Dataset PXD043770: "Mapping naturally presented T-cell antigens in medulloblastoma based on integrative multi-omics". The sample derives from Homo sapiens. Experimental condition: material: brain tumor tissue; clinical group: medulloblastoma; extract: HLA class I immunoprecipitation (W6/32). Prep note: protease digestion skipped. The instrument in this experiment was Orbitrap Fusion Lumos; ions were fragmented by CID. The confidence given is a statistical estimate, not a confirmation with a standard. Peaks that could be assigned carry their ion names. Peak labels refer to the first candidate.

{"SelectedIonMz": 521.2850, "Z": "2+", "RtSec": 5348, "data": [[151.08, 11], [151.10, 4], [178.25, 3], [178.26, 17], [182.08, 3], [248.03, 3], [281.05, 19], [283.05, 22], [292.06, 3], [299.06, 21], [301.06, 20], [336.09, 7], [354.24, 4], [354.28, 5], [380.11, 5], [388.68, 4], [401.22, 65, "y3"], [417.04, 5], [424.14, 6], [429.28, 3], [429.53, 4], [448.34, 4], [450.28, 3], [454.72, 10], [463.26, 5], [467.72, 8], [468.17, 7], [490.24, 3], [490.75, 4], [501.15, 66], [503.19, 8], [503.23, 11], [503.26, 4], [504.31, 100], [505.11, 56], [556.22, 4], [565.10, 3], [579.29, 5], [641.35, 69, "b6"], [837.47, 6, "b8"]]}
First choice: IEDLGLPVW, probability 75%
Neutral mass: 1040.555 Da